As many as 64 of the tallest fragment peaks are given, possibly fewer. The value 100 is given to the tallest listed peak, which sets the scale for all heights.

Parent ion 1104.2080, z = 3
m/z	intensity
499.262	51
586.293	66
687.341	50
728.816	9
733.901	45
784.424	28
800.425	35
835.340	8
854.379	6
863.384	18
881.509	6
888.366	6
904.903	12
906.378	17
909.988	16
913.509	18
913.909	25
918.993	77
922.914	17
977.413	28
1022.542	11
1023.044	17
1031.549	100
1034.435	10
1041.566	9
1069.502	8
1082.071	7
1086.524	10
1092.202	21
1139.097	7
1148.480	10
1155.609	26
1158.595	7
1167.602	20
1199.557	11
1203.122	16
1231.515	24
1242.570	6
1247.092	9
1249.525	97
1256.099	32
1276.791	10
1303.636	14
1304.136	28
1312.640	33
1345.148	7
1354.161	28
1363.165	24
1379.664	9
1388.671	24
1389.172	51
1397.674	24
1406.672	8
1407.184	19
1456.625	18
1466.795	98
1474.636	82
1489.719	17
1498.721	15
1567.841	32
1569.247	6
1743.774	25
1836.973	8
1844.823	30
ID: FGAM(+15.99)GGGGPSAAGGGTPQPTATPTLNQLLTSPSS(-18.01)AR, 0.20; FGAM(+15.99)GGGGPSAAGGGTPQPTATPTLNQLLTSPS(-18.01)SAR, 0.20
Observed mass: 3309.602 Da
What each peak is for the leading candidate: y5 (499.262); y6 (586.293); y7 (687.341); y14²⁺ (733.901); y15²⁺ (784.424); y8 (800.425); b10 (835.340); b11-H2O (888.366); b11 (906.378); y18-H2O²⁺ (909.988); y9 (913.509); y18²⁺ (918.993); b12 (977.413); y20-H2O²⁺ (1022.542); y20-NH3²⁺ (1023.044); y20²⁺ (1031.549); b13 (1034.435); y10 (1041.566); y21²⁺ (1082.071); y23²⁺ (1139.097); b15 (1148.480); y11 (1155.609); y24-H2O²⁺ (1158.595); y24²⁺ (1167.602); y25²⁺ (1203.122); b16-H2O (1231.515); b16 (1249.525); b18-H2O (1456.625); y14 (1466.795); b18 (1474.636); y15 (1567.841); b21 (1743.774); y18 (1836.973); b22 (1844.823)

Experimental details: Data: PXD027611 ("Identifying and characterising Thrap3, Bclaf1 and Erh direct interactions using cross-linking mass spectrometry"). Sample source (organism): Mus musculus. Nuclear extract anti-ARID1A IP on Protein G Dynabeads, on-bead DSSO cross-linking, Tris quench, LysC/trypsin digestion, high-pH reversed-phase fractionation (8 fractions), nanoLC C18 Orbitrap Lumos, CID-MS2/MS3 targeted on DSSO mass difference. The proteins had been digested by trypsin. Instrument = Orbitrap Fusion Lumos; fragmentation = CID.